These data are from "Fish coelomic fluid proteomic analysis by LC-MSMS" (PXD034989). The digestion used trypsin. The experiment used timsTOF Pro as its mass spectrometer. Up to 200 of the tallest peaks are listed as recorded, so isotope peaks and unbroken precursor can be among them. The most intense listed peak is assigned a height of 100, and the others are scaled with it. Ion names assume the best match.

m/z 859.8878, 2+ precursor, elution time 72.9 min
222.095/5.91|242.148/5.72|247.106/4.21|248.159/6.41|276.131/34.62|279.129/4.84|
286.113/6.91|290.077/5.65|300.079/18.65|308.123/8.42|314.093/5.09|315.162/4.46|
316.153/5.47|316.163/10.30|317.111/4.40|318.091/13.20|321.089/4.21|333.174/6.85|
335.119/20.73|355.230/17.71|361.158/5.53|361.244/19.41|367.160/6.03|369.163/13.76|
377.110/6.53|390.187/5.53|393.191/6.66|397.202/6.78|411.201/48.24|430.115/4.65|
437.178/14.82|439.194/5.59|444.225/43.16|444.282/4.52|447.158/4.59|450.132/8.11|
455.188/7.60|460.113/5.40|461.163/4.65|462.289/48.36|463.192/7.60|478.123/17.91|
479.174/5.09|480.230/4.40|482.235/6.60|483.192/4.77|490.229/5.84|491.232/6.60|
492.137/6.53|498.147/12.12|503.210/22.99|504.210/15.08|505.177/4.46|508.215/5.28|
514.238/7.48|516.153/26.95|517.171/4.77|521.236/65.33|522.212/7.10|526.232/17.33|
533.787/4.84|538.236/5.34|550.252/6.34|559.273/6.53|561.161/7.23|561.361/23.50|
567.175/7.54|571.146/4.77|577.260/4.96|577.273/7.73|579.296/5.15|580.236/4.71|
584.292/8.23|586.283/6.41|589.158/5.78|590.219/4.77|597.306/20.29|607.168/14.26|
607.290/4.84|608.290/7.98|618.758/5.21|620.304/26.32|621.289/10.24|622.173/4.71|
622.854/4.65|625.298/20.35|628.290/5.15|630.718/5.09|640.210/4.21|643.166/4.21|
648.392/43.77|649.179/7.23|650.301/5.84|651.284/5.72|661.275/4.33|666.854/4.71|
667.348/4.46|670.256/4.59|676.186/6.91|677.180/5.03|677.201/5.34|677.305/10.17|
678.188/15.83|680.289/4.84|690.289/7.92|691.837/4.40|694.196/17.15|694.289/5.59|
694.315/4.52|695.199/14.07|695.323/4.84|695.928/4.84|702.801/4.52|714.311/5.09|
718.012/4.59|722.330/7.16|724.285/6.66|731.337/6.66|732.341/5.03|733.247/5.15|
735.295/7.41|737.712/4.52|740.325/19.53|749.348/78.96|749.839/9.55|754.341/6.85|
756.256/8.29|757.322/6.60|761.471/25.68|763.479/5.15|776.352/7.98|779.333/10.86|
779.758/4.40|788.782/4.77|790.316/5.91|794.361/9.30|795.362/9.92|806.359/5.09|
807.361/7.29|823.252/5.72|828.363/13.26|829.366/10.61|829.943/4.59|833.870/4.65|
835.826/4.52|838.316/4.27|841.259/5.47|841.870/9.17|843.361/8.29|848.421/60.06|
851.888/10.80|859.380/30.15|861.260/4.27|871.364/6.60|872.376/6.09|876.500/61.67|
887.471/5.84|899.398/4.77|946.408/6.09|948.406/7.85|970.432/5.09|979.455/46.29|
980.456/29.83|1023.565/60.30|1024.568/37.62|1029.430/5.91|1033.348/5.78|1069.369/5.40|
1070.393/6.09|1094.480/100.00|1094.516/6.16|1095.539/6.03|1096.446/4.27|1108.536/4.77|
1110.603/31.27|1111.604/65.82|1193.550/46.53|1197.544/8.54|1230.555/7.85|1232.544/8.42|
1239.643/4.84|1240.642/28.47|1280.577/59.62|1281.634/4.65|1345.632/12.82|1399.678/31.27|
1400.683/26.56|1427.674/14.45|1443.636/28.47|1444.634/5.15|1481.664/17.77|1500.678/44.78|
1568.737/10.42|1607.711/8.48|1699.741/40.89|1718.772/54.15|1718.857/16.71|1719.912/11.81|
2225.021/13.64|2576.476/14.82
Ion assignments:
  333.174 y3
  521.236 y5
  620.304 y6
  749.348 y7
  848.421 y8
  979.455 y9
  490.229 y9++
  1094.480 y10
  1193.550 y11
  1280.577 y12
  1443.636 y13
  722.330 y13++
  1500.678 y14
  276.131 b3
  439.194 b4
  526.232 b5
  625.298 b6
  740.325 b7
  871.364 b8
  970.432 b9
  315.162 y3-H2O
  316.153 y3-NH3
  731.337 y7-H2O
  508.215 b5-H2O
  607.290 b6-H2O
  411.201 a4
  597.306 a6
  1718.772 p
  308.123 internal GYS
  455.188 internal FGYS
  732.341 y7-H2O 13C
  980.456 y9 13C
  1444.634 y13 13C
Best hit: AFGYSVDMVEVGMEGK, 99%
Modified residues: none
Precursor error: -4.7 ppm
Matched intensity: 33%
Bond coverage: 11 of 15
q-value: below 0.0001
Measured neutral mass: 1717.761 Da
Order not fixed by the main ion series: A1-F2, G12-M13, E14-K16
Apparently also in the isolation window: DSDC[Carbamidomethyl]ESFDLSVTLTK/2 at m/z 858.89, with y2 248.159, b3 318.091, y3 361.244, y4 462.289, b4 478.123, y5 561.361, b5 607.168, y6 648.392, b6 694.196, y7 761.471, b7 841.259, y8 876.500, y9 1023.565, b9 1069.369, y10 1110.603, y11 1239.643, y12 1399.678